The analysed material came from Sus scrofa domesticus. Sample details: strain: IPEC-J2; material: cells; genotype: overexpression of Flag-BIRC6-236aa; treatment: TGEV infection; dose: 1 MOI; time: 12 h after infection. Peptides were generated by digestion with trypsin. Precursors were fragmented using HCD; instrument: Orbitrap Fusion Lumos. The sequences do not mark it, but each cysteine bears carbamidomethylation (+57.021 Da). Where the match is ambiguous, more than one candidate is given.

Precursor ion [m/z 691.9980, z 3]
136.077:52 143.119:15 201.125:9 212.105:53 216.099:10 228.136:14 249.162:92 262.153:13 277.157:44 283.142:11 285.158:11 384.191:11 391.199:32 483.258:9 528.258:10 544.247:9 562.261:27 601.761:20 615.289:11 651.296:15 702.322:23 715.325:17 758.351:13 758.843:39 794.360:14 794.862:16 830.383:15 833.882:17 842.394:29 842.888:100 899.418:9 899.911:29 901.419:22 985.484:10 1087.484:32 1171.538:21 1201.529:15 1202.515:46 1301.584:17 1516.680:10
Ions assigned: 136.077 = immonium Y; 212.105 = NP internal; 216.099 = QS internal; 228.136 = IN internal; 249.162 = a2; 262.153 = y2; 277.157 = b2; 283.142 = NPA internal; 285.158 = AVN internal; 384.191 = PASGA internal; 391.199 = b3; 483.258 = PASGAV internal; 528.258 = y4; 544.247 = y10²⁺; 615.289 = y5; 702.322 = y6; 758.351 = y15²⁺; 830.383 = y7; 833.882 = b17-NH3²⁺; 842.394 = b17²⁺; 899.418 = y18²⁺; 901.419 = y8; 1087.484 = y10; 1201.529 = y11
Leading candidate: YINPASGAVNGEAQSSHESR
Assignment confidence: secure, 99%
Other possibilities: n/a
Mods: none
Elemental formula: C85H132N28O33
Monoisotopic mass: 2072.9512 Da
Precursor mass error: +10.1 ppm
Intensity explained: 58%
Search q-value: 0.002
Neutral mass: 2072.972 Da
Termini: one end was not made by the enzyme